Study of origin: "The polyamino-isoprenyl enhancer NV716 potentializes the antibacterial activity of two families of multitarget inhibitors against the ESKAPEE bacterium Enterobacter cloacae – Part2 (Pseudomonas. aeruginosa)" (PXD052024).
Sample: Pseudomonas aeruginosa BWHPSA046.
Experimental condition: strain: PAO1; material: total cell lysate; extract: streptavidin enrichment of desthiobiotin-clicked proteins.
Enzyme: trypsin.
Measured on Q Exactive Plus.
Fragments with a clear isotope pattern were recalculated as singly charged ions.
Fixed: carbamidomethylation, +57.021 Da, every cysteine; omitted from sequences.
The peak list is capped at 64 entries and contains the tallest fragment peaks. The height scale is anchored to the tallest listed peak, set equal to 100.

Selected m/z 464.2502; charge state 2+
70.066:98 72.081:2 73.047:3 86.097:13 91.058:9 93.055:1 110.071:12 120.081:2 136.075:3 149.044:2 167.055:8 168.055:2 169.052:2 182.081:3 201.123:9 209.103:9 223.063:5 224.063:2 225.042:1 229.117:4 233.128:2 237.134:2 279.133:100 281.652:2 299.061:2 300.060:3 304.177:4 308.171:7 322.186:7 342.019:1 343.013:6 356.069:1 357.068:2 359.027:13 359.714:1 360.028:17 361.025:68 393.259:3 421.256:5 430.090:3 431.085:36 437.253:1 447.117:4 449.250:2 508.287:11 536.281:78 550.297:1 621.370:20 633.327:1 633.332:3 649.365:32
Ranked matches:
1. DLVHAIPY: probable
PTMs: none
Chemical formula: C44H66N10O12
Calculated mass: 926.4862 Da
Error: -0.3 ppm
Bond coverage: 5 of 7
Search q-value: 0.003
Organism: Pseudomonas aeruginosa
Observed mass: 926.486 Da
Specificity: one end was not made by the enzyme
Fragment assignments:
immonium P	70.066
immonium V	72.081
immonium L/I	86.097
immonium H	110.071
immonium Y	136.075
y1	182.081
a2	201.123
internal-HA	209.103
b2	229.117
b4^2+	233.128
internal-VH	237.134
y2	279.133
internal-VHA	308.171
internal-HAI	322.186
internal-LVHA	421.256
a5	508.287
b5	536.281
a6	621.370
b6	649.365